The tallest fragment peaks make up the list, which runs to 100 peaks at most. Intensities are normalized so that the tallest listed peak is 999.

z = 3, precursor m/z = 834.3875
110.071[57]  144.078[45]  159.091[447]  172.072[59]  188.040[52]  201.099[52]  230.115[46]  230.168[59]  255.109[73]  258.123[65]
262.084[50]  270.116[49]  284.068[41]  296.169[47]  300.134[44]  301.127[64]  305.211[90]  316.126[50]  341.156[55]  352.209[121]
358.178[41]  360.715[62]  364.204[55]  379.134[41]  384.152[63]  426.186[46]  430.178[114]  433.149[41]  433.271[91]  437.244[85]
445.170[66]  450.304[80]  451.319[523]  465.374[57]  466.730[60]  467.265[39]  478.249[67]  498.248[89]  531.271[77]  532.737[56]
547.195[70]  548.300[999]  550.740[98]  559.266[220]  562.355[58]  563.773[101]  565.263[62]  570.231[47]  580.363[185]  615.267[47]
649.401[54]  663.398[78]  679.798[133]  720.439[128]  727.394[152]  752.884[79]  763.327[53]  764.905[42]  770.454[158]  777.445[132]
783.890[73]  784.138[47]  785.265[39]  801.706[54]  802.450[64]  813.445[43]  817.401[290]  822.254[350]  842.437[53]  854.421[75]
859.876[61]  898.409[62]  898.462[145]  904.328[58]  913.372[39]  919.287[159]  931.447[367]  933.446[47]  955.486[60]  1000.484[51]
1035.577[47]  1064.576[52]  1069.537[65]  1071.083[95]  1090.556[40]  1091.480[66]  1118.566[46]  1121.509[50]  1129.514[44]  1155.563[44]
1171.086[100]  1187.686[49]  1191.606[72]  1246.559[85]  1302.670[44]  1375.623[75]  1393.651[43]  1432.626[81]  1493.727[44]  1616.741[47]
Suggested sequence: [TMTpro]-QDPGDNWEEGGGGGGGM[Oxidation]EK[TMTpro]
Match probability: 99%
Could also be: none
Modified residues: a TMTpro tag on the N-terminus, oxidation on M17 and a TMTpro tag on K19; Calculated monoisotopic mass: 2500.1422 Da; Matched intensity: 48%; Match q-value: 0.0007; Neutral mass: 2500.141 Da
Identified fragments: 159.091: W immonium, 172.072: internal GGG, 262.084: internal GGM[Oxidation], 301.127: internal NW, 364.204: y3 2+, 384.152: internal PGDN, 433.271: b1, 445.170: internal WEE, 451.319: y1, 478.249: y7 2+, 498.248: y8-NH3 2+, 531.271: b2-NH3, 548.300: b2, 562.355: y2-H2O, 563.773: y10 2+, 570.231: internal PGDNW, 580.363: y2, 663.398: y3-CH4SO, 727.394: y3, 777.445: y5-CH4SO, 817.401: b5, 898.462: y6, 931.447: b6, 955.486: y7, 1069.537: y9, 1246.559: b8, 1375.623: b9, 1432.626: b10

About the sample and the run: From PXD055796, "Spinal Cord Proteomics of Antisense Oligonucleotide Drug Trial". Organism of origin: Homo sapiens. Sample details: run type: fraction series; material: spinal cord tissue; extract: high-pH reversed-phase peptide fraction; fraction: 24. Enzyme used for proteolysis: trypsin. The spectra come from Orbitrap Astral, and fragmentation was by HCD.